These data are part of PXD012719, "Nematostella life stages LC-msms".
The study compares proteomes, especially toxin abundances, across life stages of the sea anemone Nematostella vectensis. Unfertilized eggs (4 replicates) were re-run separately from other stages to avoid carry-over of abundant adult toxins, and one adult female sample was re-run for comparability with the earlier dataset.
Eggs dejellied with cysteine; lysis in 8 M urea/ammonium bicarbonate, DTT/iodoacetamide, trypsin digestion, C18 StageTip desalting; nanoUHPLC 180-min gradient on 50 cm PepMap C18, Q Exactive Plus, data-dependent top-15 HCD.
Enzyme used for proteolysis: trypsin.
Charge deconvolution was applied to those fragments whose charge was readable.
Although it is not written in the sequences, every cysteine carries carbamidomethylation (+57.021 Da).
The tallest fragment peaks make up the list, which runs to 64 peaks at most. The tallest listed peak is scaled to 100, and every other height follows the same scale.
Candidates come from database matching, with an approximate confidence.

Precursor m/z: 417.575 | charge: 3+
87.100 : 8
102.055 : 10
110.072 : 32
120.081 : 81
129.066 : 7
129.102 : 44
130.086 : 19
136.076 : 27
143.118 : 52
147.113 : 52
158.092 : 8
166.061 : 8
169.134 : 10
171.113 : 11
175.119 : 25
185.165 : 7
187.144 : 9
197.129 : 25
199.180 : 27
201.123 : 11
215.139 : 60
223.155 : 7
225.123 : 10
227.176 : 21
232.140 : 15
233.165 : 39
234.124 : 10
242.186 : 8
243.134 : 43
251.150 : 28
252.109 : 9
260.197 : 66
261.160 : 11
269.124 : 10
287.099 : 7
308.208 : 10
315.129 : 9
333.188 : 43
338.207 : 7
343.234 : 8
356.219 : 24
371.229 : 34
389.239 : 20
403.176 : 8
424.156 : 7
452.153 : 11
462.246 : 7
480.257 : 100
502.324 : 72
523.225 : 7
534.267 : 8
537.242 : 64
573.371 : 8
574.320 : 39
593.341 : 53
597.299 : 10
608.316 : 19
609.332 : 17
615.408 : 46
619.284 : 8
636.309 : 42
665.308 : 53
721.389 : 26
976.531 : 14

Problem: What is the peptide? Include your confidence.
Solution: IHNDGVILELK 0.99

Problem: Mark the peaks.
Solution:
imm E: 102.055
imm H: 110.072
y1-H2O: 129.102
y1-NH3: 130.086
y1: 147.113
a2: 223.155
y2-H2O: 242.186
b2: 251.150
y2: 260.197
b5^2: 269.124
internal NDG: 287.099
y5^2: 308.208
internal ILE-H2O: 338.207
internal ILE: 356.219
y3-H2O: 371.229
y3: 389.239
internal HNDG: 424.156
y4: 502.324
b5: 537.242
a6: 608.316
y5: 615.408
b6-NH3: 619.284
b6: 636.309

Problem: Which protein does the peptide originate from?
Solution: DNA replication licensing factor MCM6 (NEMVEDRAFT_v1g192492, A7SQR1), residues 780 to 790 (not unique: other genes encoding it, 1).

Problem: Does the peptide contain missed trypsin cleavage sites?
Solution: Missed sites: 0.

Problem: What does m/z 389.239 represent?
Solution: m/z 389.239, ion y3, the last 3 residues (ELK), charge 1+.